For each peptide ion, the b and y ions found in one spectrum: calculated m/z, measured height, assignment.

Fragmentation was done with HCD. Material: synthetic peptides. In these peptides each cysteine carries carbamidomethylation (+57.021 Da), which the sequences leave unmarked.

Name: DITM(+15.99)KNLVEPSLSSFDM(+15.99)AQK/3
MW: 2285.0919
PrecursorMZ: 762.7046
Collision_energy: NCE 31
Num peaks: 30
147.113 16 y1
229.118 25 b2
275.171 12 y2
330.166 7 b3
346.208 15 y3
360.173 7 b6 2+
378.173 2 y6 2+
416.715 17 b7 2+
466.250 7 b8 2+
477.201 9 b4
493.244 24 y4
530.771 5 b9 2+
579.297 2 b10 2+
605.296 23 b5
608.271 29 y5
613.790 60 y11 2+
719.339 33 b6
755.339 31 y6
832.423 80 b7
842.371 59 y7
905.456 3 y16 2+
929.403 100 y8
931.492 30 b8
1006.471 3 b18 2+
1042.487 32 y9
1060.534 34 b9
1129.519 28 y10
1226.572 56 y11
1244.619 3 b11
1355.615 8 y12

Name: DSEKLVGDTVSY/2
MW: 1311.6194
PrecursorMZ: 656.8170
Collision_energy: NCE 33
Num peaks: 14
182.081 96 y1
203.066 10 b2
269.113 100 y2
332.109 3 b3
422.706 2 b8 2+
460.204 17 b4
473.230 8 b9 2+
566.280 4 b11 2+
573.288 29 b5
672.356 33 b6
729.378 6 b7
844.405 16 b8
945.452 26 b9
1044.521 6 b10

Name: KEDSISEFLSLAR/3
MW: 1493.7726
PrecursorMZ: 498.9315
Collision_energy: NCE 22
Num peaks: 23
175.119 2 y1
223.640 4 y4 2+
246.156 10 y2
280.182 11 y5 2+
330.664 3 b6 2+
353.716 10 y6 2+
359.240 17 y3
395.185 3 b7 2+
446.272 100 y4
460.204 3 b4
461.753 2 y8 2+
468.719 11 b8 2+
525.261 5 b9 2+
559.356 40 y5
568.777 4 b10 2+
573.288 14 b5
660.320 6 b6
706.425 17 y6
789.362 41 b7
835.467 3 y7
922.499 2 y8
936.431 35 b8
1049.515 2 b9

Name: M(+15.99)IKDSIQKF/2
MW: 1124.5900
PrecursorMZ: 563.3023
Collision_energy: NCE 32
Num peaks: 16
166.086 40 y1
261.127 19 b2
294.181 100 y2
389.222 8 b3
416.715 4 b7 2+
422.240 10 y3
433.243 14 y7 2+
480.763 3 b8 2+
504.249 21 b4
591.281 30 b5
622.356 20 y5
704.365 62 b6
737.383 24 y6
832.423 75 b7
865.478 56 y7
978.562 6 y8

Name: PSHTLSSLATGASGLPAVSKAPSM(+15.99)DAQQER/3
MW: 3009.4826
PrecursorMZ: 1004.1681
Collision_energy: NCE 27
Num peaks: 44
175.119 8 y1
322.151 12 b3
423.199 29 b4
526.772 8 b11 2+
536.283 21 b5
539.235 8 y9 2+
574.754 17 y10 2+
623.315 12 b6
631.316 25 y5
634.318 8 b14 2+
638.801 8 y11 2+
682.317 12 y12 2+
690.859 12 b15 2+
710.347 12 b7
746.343 8 y6
815.896 67 y15 2+
823.431 21 b8
894.468 29 b9
900.949 8 y17 2+
932.002 4 b20 2+
944.465 17 y18 2+
967.521 38 b21 2+
979.984 8 y19 2+
995.516 29 b10
1008.494 25 y20 2+
1052.537 4 b11
1059.018 38 y21 2+
1077.463 100 y9
1094.537 54 y22 2+
1123.574 12 b12
1148.500 58 y10
1151.079 21 y23 2+
1194.595 29 y24 2+
1210.606 8 b13
1238.111 67 y25 2+
1267.628 8 b14
1276.595 12 y11
1294.653 38 y26 2+
1345.177 29 y27 2+
1363.627 38 y12
1380.712 50 b15
1462.695 8 y13
1630.785 38 y15
1647.870 8 b18

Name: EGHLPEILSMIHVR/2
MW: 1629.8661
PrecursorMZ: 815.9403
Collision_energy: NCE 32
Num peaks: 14
175.119 4 y1
324.130 62 b3
411.246 2 y3
437.214 17 b4
597.837 1 y10 2+
655.371 2 y5
722.908 1 y12 2+
742.403 4 y6
776.394 1 b7
855.487 7 y7
968.571 5 y8
1097.614 3 y9
1194.666 100 y10
1307.750 10 y11

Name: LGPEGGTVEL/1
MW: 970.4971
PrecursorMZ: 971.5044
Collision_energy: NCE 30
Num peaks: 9
261.145 12 y2
360.213 12 y3
397.208 54 b4
511.251 25 b6
612.299 29 b7
711.367 50 b8
801.399 100 y8
840.410 49 b9
858.420 36 y9

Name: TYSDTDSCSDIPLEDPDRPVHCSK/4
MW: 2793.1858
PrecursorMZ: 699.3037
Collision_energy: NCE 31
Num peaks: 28
147.113 2 y1
234.145 4 y2
265.118 10 b2
266.121 1 y4 2+
352.150 2 b3
394.175 11 y3
442.232 2 y7 2+
467.177 3 b4
517.252 24 y13 3+
531.234 6 y4
548.272 28 y9 2+
568.225 3 b5
605.785 6 y10 2+
670.307 16 y11 2+
683.252 7 b6
726.849 15 y12 2+
727.356 14 y6
770.284 4 b7
775.375 100 y13 2+
831.917 5 y14 2+
883.457 5 y7
889.431 4 y15 2+
930.315 2 b8
932.947 4 y16 2+
1095.536 13 y9
1132.374 11 b10
1210.563 2 y10
1339.606 2 y11

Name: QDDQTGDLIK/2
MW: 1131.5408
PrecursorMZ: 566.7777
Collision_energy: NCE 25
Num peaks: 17
147.113 69 y1
244.093 33 b2
260.197 30 y2
359.120 35 b3
373.281 24 y3
387.721 6 y7 2+
445.235 2 y8 2+
487.178 2 b4
488.308 12 y4
545.329 100 y5
646.377 91 y6
760.274 2 b7
774.436 16 y7
873.358 5 b8
889.463 50 y8
986.443 5 b9
1004.490 23 y9

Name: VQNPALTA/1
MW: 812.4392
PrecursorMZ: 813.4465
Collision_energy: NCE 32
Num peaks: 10
191.103 6 y2
228.134 66 b2
304.187 11 y3
342.177 62 b3
439.230 10 b4
472.277 100 y5
510.267 32 b5
586.320 11 y6
623.351 23 b6
724.399 9 b7